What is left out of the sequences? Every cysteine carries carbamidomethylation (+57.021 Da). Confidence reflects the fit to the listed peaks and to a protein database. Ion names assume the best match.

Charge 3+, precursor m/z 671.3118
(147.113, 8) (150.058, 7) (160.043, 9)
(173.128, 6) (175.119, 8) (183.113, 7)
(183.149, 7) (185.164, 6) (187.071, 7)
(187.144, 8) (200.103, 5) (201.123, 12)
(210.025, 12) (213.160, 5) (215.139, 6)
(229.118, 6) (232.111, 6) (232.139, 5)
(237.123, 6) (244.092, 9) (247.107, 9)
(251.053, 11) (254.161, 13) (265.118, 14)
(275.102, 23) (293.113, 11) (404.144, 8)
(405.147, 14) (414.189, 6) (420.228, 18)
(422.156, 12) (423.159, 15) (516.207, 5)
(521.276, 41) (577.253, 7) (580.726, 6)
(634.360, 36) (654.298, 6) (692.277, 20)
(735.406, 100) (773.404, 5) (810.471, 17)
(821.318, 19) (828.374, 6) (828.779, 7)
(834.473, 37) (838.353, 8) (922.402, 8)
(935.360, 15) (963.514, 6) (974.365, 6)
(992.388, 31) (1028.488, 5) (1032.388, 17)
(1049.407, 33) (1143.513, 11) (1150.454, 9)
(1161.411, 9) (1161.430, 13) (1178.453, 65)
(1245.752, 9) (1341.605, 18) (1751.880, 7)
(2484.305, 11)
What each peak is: 147.113: y(1) +K | 420.228: y(3) +CL | 521.276: y(4) +T | 634.360: y(5) +L | 735.406: y(6) +T | 834.473: y(7) +V | 963.514: y(8) +E | 254.161: b(2) +RP | 414.189: b(3) +C | 577.253: b(4) +Y | 692.277: b(5) +D | 821.318: b(6) +E | 935.360: b(7) +N | 992.388: b(8) +G | 1049.407: b(9) +G | 1178.453: b(10) +E | 1032.388: b(9)-NH3 | 516.207: b(9)-H2O²⁺ | 1161.430: b(10)-NH3 | 580.726: b(10)-H2O²⁺ | 1150.454: a(10) | 173.128: int. VT-CO | 183.113: int. VT-H2O | 187.071: int. GE | 187.144: int. TL-CO | 201.123: int. VT | 215.139: int. TL | 229.118: int. EV | 244.092: int. EN
Proposed sequence: RPCYDENGGEVTLTCLK
Confidence: high, 99%
Modifications: only the fixed ones
Calculated mass: 2010.9139 Da
Precursor mass error: -0.2 ppm
Backbone bonds with an ion: 14 of 16
From protein: Rhodanese domain-containing protein (NEMVEDRAFT_v1g246755, A7SQG4)
Location: 51-67
Taxon: Nematostella vectensis
Order taken from the database: R1-P2, C15-L16

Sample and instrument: Sample species: Nematostella vectensis. Digestion enzyme: trypsin. The mass spectrometer was Q Exactive. The peak lists were processed by MaxQuant, which moves fragments of known charge to their 1+ m/z.